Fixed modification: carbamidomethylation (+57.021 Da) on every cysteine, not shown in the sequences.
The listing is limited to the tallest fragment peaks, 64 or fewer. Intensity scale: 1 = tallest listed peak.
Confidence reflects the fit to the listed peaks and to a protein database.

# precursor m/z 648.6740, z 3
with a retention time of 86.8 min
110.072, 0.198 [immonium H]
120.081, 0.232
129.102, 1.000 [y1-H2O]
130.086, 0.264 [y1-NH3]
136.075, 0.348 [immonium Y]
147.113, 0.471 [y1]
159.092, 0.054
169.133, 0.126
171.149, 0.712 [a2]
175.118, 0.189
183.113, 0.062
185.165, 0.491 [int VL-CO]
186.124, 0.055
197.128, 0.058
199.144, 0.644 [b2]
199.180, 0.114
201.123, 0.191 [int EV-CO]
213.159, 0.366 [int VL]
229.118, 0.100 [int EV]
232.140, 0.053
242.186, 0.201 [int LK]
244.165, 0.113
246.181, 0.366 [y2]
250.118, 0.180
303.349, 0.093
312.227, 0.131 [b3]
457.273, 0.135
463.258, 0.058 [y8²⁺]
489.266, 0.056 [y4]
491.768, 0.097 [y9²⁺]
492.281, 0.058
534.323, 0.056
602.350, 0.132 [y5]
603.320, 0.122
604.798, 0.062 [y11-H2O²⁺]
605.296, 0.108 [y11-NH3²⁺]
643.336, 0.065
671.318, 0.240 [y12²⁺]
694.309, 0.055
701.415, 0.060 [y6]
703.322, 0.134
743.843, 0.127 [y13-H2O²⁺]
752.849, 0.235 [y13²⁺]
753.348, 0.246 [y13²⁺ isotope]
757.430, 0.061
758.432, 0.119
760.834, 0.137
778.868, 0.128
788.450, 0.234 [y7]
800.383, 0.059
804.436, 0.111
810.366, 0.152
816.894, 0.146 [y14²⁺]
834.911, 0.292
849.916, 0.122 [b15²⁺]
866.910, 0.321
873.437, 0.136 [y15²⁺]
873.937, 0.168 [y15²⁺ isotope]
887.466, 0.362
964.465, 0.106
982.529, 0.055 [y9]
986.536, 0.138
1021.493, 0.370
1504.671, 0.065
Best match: VVLKYDEN(deam)GHSVINEVK
Posterior probability: 50%
Also possible: VVIKYDEN(deam)GHSVINEVK (confidence 50%)
I/L variants: identical fragment masses.

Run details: Experimental condition: organism: microbial mat metagenome (Epsilon- and Gammaproteobacteria); material: filamentous microbial biofilm; setting: shallow-water marine gas vent, about 3 m depth; extract: total protein, Laemmli buffer and urea, in-gel trypsin digest; method: label-free nanoLC-MS/MS, C18, Q Exactive HF, data-dependent acquisition. Protease used: trypsin.